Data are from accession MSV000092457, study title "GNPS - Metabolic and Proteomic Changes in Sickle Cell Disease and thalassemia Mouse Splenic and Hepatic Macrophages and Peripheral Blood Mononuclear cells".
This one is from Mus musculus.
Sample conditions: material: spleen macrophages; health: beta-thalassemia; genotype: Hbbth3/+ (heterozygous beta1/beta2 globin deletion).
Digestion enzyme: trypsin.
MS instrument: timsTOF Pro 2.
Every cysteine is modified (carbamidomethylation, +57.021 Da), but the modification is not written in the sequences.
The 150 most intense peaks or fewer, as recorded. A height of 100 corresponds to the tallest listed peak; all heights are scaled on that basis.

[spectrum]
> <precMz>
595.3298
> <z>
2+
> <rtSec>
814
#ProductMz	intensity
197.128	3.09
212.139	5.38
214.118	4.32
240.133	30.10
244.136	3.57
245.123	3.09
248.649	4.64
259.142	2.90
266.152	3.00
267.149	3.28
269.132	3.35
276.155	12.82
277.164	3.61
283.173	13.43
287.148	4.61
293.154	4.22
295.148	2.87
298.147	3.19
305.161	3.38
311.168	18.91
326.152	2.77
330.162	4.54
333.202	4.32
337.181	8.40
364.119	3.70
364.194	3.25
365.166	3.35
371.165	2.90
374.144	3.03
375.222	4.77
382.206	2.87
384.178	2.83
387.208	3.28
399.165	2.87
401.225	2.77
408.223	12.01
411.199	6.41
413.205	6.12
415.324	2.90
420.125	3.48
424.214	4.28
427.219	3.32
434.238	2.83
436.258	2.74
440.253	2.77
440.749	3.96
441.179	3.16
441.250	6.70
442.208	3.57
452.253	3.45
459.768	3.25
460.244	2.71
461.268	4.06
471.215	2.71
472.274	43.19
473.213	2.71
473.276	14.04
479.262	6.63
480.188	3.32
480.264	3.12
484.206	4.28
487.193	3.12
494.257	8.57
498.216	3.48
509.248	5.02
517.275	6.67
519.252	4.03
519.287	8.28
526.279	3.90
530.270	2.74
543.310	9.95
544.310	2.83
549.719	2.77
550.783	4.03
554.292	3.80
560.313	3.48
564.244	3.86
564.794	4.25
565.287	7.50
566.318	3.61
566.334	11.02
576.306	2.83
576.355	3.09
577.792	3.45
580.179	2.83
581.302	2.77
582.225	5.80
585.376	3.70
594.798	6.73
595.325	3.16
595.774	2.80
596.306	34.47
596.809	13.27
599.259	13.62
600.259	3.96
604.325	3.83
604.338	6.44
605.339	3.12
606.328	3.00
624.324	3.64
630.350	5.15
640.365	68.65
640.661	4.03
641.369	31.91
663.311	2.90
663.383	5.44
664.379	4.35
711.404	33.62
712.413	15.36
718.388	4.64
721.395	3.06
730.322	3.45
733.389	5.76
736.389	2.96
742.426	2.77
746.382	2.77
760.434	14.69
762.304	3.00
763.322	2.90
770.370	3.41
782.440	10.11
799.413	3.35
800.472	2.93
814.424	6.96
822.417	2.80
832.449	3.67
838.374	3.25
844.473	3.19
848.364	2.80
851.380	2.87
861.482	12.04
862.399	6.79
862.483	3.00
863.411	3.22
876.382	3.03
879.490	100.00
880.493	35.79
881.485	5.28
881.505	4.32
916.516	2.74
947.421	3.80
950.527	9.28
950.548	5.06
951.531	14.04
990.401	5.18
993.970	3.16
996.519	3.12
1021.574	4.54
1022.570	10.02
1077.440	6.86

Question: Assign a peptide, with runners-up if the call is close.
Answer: APAAPAAPAPVEK
Confidence: secure, 99%
Alternative assignments: none

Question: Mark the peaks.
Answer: 197.128 internal PV | 212.139 a3 | 240.133 b3 | 276.155 y2 | 293.154 b4-H2O | 311.168 b4 | 375.222 y3 | 408.223 b5 | 440.253 y9^2+ | 472.274 y4 | 473.276 y4 isotope | 479.262 b6 | 480.264 b6 isotope | 494.257 internal PAPVE | 526.279 y5-NH3 | 543.310 y5 | 544.310 y5 isotope | 640.365 y6 | 641.369 y6 isotope | 711.404 y7 | 712.413 y7 isotope | 718.388 b9 | 782.440 y8 | 861.482 y9-H2O | 862.483 y9-H2O isotope | 879.490 y9 | 880.493 y9 isotope | 950.527 y10 | 1021.574 y11